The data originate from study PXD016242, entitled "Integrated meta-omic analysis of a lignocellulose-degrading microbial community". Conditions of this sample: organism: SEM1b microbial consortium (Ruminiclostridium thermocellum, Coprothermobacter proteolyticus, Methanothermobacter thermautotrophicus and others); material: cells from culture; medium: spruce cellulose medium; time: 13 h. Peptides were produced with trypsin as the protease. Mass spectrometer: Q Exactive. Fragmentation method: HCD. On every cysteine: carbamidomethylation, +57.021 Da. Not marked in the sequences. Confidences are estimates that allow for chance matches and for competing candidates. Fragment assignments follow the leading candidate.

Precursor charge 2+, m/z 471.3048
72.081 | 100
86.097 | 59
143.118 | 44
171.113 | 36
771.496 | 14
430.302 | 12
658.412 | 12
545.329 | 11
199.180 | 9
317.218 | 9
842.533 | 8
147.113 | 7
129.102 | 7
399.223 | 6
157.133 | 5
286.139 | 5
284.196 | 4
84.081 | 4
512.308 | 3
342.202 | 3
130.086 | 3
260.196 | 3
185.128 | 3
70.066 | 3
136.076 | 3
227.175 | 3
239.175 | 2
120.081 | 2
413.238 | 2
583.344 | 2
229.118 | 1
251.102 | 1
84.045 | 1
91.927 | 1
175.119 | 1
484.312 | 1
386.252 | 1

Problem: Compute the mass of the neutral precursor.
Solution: 940.595 Da, calculated as (m/z − 1.00728) × 2.

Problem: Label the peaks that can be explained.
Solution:
* 72.081 = Imm-V
* 86.097 = Imm-L/I
* 143.118 = a2
* 171.113 = b2
* 771.496 = y7
* 430.302 = y4
* 658.412 = y6
* 545.329 = y5
* 199.180 = internal LI-CO
* 317.218 = y3
* 842.533 = y8
* 147.113 = y1
* 129.102 = y1-H2O
* 399.223 = internal IDLG
* 157.133 = internal AL-CO
* 286.139 = internal DLG
* 284.196 = b3
* 84.081 = Imm-K-NH3
* 512.308 = b5
* 342.202 = internal LID
* 130.086 = y1-NH3
* 260.196 = y2
* 185.128 = internal AL
* 227.175 = internal LI
* 413.238 = internal ALID
* 229.118 = internal ID
* 484.312 = a5
* 386.252 = y7(2+)

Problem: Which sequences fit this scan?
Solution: {"VALIDLGLK": 0.99}

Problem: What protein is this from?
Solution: Carbamoyl phosphate synthase small chain (carA, A3DE05, Acetivibrio thermocellus), residues 172 to 180.

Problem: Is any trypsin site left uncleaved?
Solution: No missed sites.

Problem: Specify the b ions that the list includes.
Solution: b2, b3 and b5.